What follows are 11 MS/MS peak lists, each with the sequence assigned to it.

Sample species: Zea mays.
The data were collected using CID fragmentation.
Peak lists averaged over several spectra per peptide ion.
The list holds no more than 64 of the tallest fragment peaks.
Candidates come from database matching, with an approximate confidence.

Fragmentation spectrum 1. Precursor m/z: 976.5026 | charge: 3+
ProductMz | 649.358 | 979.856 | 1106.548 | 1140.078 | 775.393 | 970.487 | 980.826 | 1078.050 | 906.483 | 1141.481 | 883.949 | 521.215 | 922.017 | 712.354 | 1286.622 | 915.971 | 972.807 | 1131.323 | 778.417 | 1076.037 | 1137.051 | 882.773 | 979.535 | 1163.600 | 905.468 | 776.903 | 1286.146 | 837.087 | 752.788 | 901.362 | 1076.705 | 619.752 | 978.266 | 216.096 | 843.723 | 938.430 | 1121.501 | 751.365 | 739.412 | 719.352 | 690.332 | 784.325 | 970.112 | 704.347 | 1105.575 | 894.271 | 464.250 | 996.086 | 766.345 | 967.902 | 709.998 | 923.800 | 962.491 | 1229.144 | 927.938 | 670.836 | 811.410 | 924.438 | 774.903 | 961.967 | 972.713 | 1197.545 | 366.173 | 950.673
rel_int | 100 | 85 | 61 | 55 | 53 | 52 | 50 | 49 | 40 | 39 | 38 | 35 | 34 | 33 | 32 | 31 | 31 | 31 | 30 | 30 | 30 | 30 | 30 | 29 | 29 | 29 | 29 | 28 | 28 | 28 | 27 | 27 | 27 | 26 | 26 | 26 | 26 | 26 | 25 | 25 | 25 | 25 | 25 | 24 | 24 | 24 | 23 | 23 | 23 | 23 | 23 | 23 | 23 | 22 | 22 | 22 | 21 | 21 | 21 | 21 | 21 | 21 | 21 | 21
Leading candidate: VKEDMLGGVEHALGLSEGSLQQPIYTR (confidence 0.90)
Ion assignments: int. VEH 366.173 | y5 649.358 | b13++ 690.332 | y14++ 774.903 | b15++ 775.393 | y7 905.468 | prec-H2O+++ 970.487 | b21++ 1076.037 | y20++ 1078.050 | y9 1105.575 | y21++ 1106.548 | b22++ 1140.078 | y24++ 1286.146

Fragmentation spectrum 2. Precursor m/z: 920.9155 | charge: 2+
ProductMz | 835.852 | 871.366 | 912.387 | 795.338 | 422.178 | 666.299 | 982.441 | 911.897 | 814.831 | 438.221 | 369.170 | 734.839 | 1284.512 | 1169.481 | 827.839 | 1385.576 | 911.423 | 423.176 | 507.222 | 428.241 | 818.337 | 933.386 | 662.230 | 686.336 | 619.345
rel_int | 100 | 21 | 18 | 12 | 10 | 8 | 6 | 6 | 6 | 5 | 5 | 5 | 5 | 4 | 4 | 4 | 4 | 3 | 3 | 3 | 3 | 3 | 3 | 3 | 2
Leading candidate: VAPTSTDC[Carbamidomethyl]TIEMLSC[Carbamidomethyl]R (confidence 0.99)
Ion assignments: y3 422.178 | y3 M+1 423.176 | b5-H2O 438.221 | int. PTSTDC[Carbamidomethyl] 662.230 | y5 666.299 | y6 795.338 | y14++ 835.852 | y15++ 871.366 | prec-H2O++ 911.897 | prec-NH3++ 912.387 | b9 933.386 | y9 1169.481 | y10 1284.512 | y11 1385.576

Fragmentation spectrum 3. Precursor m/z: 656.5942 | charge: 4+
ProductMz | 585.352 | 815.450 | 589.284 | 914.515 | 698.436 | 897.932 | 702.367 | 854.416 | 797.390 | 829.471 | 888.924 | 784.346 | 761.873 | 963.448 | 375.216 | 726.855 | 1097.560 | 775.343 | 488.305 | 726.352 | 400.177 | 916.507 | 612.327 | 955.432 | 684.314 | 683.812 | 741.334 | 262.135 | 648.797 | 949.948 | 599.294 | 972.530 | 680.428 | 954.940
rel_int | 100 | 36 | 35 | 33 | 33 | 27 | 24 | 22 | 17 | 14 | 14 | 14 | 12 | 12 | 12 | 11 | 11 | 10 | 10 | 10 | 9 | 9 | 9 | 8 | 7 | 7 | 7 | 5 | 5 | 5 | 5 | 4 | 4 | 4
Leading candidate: VKPGLSSYAGHPQEAANSMLPLLDK (confidence 0.90)
Ion assignments: y2 262.135 | y3 375.216 | int. QEAA 400.177 | y4 488.305 | y5 585.352 | b12-NH3++ 589.284 | y6-H2O 680.428 | y6 698.436 | b14++ 726.352 | b14++ M+1 726.855 | b15++ 761.873 | b16++ 797.390 | y7 829.471 | b17++ 854.416 | b18-H2O++ 888.924 | b18++ 897.932 | y8 916.507 | b19-NH3++ 954.940 | b19-NH3++ M+1 955.432 | b19++ 963.448 | b11 1097.560

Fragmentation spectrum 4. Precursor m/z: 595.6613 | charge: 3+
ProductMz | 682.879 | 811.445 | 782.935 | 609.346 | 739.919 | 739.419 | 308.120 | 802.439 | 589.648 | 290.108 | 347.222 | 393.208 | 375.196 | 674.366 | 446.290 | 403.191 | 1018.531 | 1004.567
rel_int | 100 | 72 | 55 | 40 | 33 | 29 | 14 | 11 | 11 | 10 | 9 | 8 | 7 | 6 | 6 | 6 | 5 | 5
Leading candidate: YGSIFGRPQGLYVSLK (confidence 0.99)
Ion assignments: b3-H2O 290.108 | b3 308.120 | y3 347.222 | b4-H2O 403.191 | y4 446.290 | prec-H2O+++ 589.648 | y12-NH3++ 674.366 | y12++ 682.879 | y13++ 739.419 | y13++ M+1 739.919 | y14++ 782.935 | y15-H2O++ 802.439 | y15++ 811.445 | y9 1004.567

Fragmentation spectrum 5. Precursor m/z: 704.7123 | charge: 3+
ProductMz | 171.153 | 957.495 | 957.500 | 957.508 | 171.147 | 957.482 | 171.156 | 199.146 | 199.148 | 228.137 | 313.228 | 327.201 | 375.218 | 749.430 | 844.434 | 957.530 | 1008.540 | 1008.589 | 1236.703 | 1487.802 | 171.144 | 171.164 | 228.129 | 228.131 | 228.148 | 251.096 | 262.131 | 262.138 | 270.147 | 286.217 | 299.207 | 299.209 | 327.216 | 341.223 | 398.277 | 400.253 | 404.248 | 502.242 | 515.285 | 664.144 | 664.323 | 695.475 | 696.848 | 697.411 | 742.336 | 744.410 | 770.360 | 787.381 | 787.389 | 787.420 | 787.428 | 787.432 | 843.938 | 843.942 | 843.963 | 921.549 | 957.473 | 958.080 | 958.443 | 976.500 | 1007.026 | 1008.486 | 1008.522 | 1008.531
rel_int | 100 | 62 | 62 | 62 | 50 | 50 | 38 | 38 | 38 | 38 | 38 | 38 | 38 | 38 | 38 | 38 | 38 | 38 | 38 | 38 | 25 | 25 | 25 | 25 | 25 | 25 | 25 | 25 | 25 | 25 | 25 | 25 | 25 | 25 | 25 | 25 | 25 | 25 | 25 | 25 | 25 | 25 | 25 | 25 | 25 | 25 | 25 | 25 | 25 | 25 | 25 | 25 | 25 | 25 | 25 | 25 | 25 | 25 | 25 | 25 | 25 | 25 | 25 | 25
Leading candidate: VVGGLLSSYDLSGDKVFLDK (confidence 0.90)
Ion assignments: a2 171.147 | b2 199.146 | y2 262.138 | y3 375.218 | y6 749.430 | y14++ 787.389 | b16-NH3++ 787.420 | y15++ 843.938 | y15++ M+1 844.434 | y18++ 957.495 | y19++ 1007.026 | y9 1008.540

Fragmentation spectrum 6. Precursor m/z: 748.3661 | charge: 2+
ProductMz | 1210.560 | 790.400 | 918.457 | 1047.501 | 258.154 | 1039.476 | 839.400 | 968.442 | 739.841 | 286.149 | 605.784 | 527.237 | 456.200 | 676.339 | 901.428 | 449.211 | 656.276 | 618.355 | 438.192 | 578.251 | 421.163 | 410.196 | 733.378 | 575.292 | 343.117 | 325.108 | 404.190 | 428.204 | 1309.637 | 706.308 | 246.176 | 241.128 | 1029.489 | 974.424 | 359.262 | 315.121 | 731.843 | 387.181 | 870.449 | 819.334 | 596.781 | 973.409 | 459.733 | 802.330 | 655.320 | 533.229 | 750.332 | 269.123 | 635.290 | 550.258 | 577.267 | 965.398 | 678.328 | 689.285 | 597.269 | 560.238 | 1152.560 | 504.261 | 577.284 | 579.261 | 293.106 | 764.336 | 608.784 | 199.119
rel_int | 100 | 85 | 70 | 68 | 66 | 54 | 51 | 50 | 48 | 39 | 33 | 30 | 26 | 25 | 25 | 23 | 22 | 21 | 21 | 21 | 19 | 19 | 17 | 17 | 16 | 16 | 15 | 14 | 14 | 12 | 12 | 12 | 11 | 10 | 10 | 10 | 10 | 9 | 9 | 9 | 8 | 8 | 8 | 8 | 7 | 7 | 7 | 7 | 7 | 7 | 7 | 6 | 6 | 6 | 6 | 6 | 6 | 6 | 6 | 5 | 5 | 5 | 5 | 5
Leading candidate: WVYEQGDC[Carbamidomethyl]VIVK (confidence 0.99)
Ion assignments: y2 246.176 | a2 258.154 | b2 286.149 | int. YE 293.106 | int. EQG 315.121 | y3 359.262 | int. YEQ 421.163 | b3 449.211 | y8++ 459.733 | a4 550.258 | b4-H2O 560.238 | b4 578.251 | b4 M+1 579.261 | y10-H2O++ 596.781 | y10-NH3++ 597.269 | y10++ 605.784 | y5 618.355 | y11++ 655.320 | b5-NH3 689.285 | b5 706.308 | y6 733.378 | prec-NH3++ 739.841 | y7 790.400 | y8-NH3 901.428 | y8 918.457 | y9-H2O 1029.489 | y9 1047.501 | y10 1210.560 | y11 1309.637

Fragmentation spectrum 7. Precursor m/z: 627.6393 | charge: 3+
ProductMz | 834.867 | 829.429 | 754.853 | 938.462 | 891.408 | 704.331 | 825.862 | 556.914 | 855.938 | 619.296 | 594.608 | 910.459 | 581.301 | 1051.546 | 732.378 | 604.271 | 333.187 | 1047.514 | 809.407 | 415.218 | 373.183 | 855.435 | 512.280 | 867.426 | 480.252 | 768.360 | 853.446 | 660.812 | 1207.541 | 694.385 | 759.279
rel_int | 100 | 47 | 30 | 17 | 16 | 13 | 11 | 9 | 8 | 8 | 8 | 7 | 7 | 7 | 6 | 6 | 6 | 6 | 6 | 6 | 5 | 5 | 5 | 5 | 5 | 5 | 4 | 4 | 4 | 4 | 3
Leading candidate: VIC[Carbamidomethyl]TSLC[Carbamidomethyl]HTDITFWK (confidence 0.99)
Ion assignments: y2 333.187 | b3 373.183 | y3 480.252 | y13+++ 556.914 | y4 581.301 | y14+++ 594.608 | y9++ 604.271 | y10++ 660.812 | y5 694.385 | y11++ 704.331 | y12++ 754.853 | y6 809.407 | y13-H2O++ 825.862 | y13++ 834.867 | y14++ 891.408 | y7 910.459 | y8 1047.514 | y9 1207.541

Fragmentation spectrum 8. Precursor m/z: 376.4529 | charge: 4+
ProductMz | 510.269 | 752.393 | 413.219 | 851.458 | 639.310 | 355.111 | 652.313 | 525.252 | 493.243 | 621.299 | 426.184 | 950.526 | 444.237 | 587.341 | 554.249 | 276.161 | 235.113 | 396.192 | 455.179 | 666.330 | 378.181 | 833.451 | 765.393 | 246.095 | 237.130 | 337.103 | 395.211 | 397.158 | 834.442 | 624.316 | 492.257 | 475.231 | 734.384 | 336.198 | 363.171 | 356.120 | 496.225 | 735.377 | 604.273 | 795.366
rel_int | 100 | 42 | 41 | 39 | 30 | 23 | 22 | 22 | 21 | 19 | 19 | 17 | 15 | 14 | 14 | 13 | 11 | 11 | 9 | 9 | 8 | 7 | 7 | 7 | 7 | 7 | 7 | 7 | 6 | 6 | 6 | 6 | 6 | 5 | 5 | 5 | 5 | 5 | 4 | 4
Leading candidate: VVGC[Carbamidomethyl]HVVLEPHTR (confidence 0.99)
Ion assignments: int. PH 235.113 | int. HV 237.130 | y2 276.161 | int. HVV 336.198 | int. GC[Carbamidomethyl]H 355.111 | int. GC[Carbamidomethyl]H M+1 356.120 | y3-H2O 395.211 | y3-NH3 396.192 | int. C[Carbamidomethyl]HV 397.158 | y3 413.219 | y4-H2O 492.257 | y4-NH3 493.243 | int. C[Carbamidomethyl]HVV 496.225 | y4 510.269 | y5-H2O 621.299 | a6 624.316 | y5 639.310 | b6 652.313 | y6-H2O 734.384 | y6-H2O M+1 735.377 | y6 752.393 | y7-H2O 833.451 | y7-H2O M+1 834.442 | y7 851.458 | y8 950.526

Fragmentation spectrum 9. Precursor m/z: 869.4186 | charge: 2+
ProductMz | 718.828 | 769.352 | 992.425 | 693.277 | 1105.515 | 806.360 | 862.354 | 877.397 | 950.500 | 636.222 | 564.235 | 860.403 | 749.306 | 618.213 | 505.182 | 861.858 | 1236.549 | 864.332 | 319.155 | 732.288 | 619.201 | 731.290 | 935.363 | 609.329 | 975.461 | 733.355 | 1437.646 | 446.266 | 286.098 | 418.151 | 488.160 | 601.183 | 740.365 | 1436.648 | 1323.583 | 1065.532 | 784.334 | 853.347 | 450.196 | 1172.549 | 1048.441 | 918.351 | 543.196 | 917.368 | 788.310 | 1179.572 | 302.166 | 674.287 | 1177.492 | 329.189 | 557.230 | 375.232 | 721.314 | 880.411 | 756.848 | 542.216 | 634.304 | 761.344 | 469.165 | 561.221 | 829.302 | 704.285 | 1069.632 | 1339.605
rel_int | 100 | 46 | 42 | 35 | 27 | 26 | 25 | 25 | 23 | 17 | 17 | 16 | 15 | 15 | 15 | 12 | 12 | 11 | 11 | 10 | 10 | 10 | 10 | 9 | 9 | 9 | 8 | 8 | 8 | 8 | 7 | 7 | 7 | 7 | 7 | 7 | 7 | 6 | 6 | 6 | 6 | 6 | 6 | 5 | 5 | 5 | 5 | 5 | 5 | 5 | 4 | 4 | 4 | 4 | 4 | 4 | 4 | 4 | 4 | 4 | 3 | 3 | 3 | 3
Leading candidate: TVTPC[Carbamidomethyl]NDPLMYASLR (confidence 0.99)
Ion assignments: b3 302.166 | y3 375.232 | y4 446.266 | y5 609.329 | y12++ 718.828 | y6 740.365 | y13++ 769.352 | b7 788.310 | prec-H2O++ 860.403 | y8 950.500 | y9 1065.532 | y10 1179.572 | y11 1339.605 | y12 1436.648 | y12 M+1 1437.646

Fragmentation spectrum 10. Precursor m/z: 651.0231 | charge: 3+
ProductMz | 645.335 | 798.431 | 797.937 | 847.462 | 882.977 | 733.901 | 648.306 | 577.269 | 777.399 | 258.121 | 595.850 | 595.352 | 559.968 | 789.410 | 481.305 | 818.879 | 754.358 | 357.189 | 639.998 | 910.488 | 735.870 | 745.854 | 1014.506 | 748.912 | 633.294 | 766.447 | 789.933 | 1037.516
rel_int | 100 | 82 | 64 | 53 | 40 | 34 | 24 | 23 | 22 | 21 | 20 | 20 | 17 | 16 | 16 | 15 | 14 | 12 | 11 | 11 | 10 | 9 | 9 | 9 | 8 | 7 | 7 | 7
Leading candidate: WAVQNYLRPGDAVVLLH (confidence 0.90)
Ion assignments: b2 258.121 | b3 357.189 | y4 481.305 | y11++ 595.352 | y11++ M+1 595.850 | prec-NH3+++ 645.335 | y13++ 733.901 | b13++ 735.870 | y7 766.447 | y14-NH3++ 789.410 | y14++ 797.937 | y14++ M+1 798.431 | y15++ 847.462 | y16++ 882.977 | b8-NH3 1014.506

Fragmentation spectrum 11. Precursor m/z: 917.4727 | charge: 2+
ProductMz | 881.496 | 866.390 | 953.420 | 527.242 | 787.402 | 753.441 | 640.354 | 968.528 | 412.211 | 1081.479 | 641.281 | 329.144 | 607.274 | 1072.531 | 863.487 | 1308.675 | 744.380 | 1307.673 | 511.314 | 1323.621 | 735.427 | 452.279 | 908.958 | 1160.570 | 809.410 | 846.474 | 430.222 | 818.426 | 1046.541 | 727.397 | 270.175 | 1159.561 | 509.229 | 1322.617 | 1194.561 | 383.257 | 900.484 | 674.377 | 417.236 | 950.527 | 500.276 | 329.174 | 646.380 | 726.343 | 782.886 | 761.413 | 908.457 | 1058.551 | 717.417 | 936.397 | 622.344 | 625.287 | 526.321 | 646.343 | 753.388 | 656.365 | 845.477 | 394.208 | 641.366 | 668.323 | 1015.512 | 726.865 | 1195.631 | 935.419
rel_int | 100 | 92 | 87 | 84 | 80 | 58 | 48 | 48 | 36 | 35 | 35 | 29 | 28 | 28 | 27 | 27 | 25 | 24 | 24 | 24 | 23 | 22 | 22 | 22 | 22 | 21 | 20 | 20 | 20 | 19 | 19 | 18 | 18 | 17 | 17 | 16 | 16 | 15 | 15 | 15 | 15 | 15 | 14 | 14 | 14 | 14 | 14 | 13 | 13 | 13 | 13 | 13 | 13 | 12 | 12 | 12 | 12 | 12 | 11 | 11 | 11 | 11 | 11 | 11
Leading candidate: VQTTPLLQSPQNPTFY (confidence 0.99)
Ion assignments: y2 329.144 | b3 329.174 | b4-H2O 412.211 | b4 430.222 | int. PLLQ 452.279 | y4-H2O 509.229 | y4 527.242 | b6-H2O 622.344 | b6 640.354 | y5 641.281 | b6 M+1 641.366 | b7-H2O 735.427 | b7 753.441 | b8-H2O 863.487 | y7 866.390 | b8 881.496 | prec-H2O++ 908.457 | prec-H2O++ M+1 908.958 | y8-H2O 935.419 | y8-NH3 936.397 | y8 953.420 | b9 968.528 | y9 1081.479 | y10 1194.561 | b12 1307.673 | b12 M+1 1308.675